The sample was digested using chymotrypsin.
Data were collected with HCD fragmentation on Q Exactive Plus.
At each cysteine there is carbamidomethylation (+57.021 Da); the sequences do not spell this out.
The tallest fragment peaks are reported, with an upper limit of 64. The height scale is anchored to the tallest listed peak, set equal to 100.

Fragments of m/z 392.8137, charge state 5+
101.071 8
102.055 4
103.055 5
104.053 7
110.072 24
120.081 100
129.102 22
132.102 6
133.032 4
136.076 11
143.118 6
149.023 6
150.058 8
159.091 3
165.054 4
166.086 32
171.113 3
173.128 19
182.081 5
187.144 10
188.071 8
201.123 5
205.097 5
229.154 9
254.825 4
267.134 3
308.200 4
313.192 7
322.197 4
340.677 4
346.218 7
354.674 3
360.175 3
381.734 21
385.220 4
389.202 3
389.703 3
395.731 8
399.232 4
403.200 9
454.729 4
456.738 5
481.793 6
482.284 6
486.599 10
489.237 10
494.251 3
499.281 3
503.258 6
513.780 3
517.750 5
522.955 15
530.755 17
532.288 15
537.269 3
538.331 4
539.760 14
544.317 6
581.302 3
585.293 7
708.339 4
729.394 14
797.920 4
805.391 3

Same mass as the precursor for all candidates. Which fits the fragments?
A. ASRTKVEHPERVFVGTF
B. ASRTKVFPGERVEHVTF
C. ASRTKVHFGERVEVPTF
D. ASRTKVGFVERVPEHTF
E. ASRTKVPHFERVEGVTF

B fits best. Matched b and y fragment ions: 4 for A, 11 for B, 4 for C, 4 for D and 6 for E.

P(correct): 99%
Interpreted peaks: 102.055 Imm-E; 110.072 Imm-H; 120.081 Imm-F; 166.086 y1; 173.128 internal-VT-CO; 201.123 internal-VT; 267.134 y2; 313.192 b6-H2O²⁺; 322.197 b6²⁺; 385.220 internal-ERV; 395.731 b7²⁺; 486.599 b13³⁺; 503.258 y4; 532.288 b14³⁺; 537.269 y9²⁺; 544.317 b5; 729.394 b13²⁺; 797.920 b14²⁺